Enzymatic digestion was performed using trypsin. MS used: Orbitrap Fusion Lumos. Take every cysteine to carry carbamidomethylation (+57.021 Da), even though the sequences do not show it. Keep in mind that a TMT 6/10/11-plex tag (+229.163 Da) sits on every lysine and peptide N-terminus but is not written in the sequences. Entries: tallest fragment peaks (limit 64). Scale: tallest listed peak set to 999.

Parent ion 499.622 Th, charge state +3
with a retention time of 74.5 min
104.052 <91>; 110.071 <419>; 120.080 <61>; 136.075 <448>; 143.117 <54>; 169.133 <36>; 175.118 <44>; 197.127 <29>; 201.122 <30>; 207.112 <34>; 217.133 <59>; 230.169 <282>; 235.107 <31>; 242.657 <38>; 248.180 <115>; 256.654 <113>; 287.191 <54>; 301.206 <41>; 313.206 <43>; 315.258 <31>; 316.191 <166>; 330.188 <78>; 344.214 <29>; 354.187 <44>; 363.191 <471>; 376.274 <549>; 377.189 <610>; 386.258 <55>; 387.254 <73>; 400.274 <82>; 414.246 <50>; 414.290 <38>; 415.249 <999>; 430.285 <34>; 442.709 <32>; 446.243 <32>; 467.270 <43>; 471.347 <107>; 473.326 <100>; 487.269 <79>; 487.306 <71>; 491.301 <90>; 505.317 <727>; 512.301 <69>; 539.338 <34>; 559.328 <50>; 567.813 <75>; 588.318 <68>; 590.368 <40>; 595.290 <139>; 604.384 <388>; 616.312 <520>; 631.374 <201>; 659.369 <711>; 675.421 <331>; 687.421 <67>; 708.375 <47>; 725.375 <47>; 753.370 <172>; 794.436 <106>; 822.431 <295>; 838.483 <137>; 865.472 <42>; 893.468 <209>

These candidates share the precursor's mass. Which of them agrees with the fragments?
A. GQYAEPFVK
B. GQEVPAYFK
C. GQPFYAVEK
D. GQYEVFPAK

Which one? C, GQPFYAVEK. Totals of matched b and y ions: 3 for A, 3 for B, 11 for C and 3 for D.

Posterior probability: 0.99
Assigned peaks: 376.27 = y1 | 505.32 = y2 | 604.38 = y3 | 675.42 = y4 | 838.48 = y5 | 287.19 = b1 | 415.25 = b2 | 512.30 = b3 | 659.37 = b4 | 822.43 = b5 | 893.47 = b6 | 487.31 = y2-H2O | 387.25 = a2 | 631.37 = a4 | 794.44 = a5 | 865.47 = a6 | 207.11 = int(YA-CO) | 235.11 = int(YA) | 120.08 = F immonium | 136.08 = Y immonium | 230.17 = cleaved tag
Probable co-eluting peptide: SYDLTPVDK/3 at m/z 499.29, with 491.30 = y2 | 590.37 = y3 | 595.29 = b3 | 687.42 = y4 | 708.38 = b4